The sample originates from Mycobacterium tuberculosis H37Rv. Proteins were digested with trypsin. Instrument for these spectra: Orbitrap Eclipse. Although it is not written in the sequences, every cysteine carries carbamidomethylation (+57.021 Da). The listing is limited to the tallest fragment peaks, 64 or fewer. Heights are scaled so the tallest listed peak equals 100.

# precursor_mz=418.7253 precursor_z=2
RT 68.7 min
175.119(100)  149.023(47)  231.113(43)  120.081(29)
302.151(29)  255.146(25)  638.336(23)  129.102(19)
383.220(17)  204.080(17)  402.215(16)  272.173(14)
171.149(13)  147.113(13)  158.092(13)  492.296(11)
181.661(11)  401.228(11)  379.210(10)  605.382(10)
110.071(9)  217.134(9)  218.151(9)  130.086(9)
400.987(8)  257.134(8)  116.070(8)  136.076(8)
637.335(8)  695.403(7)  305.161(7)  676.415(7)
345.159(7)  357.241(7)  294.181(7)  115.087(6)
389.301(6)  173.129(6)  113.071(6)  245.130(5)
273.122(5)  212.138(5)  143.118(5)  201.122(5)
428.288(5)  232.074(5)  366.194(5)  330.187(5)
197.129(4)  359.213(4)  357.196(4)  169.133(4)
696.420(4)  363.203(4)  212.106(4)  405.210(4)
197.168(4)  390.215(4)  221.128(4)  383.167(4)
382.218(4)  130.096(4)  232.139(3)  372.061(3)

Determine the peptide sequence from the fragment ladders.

The precursor sits at m/z 418.7253 with charge 2+, so the neutral mass is 835.436 Da.

With water plus a proton (19.018) as the starting point, the y ladder from the C-terminus reads:
y1 175.119: +156.101 = R
y2 232.139: +57.020 = G
y3 379.210: +147.071 = F
y4 492.296: +113.086 = L/I
y5 605.382: +113.086 = L/I
y6 676.415: +71.033 = A
MH+ exceeds the last y ion by 160.03, corresponding to C(+57.02)

Start at 1.007 (a proton) and follow the b series from the N-terminus:
b2 232.074: +231.067 = perhaps A + C(+57.02) (order unknown)
b3 345.159: +113.085 = L/I

Assigned peptide CALIFGR, theoretical mass 835.437 Da. The mass differences alone cannot distinguish L from I.

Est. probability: 99%
Identified fragments: y1 = 175.119, immonium F = 120.081, a2 = 204.080, y1-17 = 158.092, y4 = 492.296, y3 = 379.210, y5 = 605.382, y6 = 676.415, b3 = 345.159, b2 = 232.074, y2 = 232.139